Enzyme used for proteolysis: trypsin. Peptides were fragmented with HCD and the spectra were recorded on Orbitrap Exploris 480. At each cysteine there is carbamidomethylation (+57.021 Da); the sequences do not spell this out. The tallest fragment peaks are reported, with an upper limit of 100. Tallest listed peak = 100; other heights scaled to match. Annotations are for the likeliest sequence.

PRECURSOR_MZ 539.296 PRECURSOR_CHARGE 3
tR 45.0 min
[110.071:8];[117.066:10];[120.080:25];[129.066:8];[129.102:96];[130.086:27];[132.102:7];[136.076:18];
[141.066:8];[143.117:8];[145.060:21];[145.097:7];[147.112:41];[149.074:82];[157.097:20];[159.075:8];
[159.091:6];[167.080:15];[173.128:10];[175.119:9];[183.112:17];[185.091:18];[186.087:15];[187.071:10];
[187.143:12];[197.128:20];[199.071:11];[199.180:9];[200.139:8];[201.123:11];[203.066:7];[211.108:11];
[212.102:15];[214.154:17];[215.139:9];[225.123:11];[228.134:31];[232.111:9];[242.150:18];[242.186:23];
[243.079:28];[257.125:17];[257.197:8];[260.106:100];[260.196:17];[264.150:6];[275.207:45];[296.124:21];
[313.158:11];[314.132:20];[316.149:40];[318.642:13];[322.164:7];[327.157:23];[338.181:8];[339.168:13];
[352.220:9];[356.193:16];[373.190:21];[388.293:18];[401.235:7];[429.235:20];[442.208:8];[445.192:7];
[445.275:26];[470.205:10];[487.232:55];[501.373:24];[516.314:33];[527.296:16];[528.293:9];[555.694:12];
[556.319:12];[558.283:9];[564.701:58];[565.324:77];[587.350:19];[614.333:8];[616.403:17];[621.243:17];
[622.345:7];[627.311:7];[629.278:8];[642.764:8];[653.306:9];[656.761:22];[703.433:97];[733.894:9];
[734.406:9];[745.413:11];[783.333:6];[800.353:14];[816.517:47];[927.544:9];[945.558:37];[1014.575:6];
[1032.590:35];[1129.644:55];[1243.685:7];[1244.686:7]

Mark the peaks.
147.112: y_1, 275.207: y_2, 388.293: y_3, 501.373: y_4, 616.403: y_5, 703.433: y_6, 352.220: y_6²⁺, 816.517: y_7, 945.558: y_8, 1032.590: y_9, 1129.644: y_10, 565.324: y_10²⁺, 1243.685: y_11, 622.345: y_11²⁺, 260.106: b_2, 373.190: b_3, 487.232: b_4, 800.353: b_7, 129.102: y_1-H2O, 130.086: y_1-NH3, 257.197: y_2-H2O, 927.544: y_8-H2O, 1014.575: y_9-H2O, 556.319: y_10-H2O²⁺, 734.406: y_13-NH3²⁺, 243.079: b_2-NH3, 470.205: b_4-NH3, 653.306: b_6-H2O, 783.333: b_7-NH3, 232.111: a_2, 157.097: internal PS-CO, 167.080: internal PS-H2O, 173.128: internal IS-CO, 183.112: internal IS-H2O, 185.091: internal PS, 200.139: internal LN-CO, 201.123: internal IS, 203.066: internal SD, 212.102: internal NP, 214.154: internal QL-CO, 228.134: internal LN, 242.150: internal QL, 242.186: internal LK, 296.124: internal PSE-H2O, 314.132: internal PSE, 316.149: internal ISD, 356.193: internal QLN, 429.235: internal ISDL, 445.192: internal EISD, 629.278: internal PSEISD, 1244.686: y_11 M+1

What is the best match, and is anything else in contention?
MQLNPSEISDLLKK [almost certain, 99%]

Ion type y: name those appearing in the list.
y1, y2, y3, y4, y5, y6, y7, y8, y9, y10 and y11.

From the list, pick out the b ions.
b2, b3, b4 and b7.

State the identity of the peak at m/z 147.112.
The ion y_1 gives the peak at m/z 147.112; it corresponds to the last residue (K), charge 1+.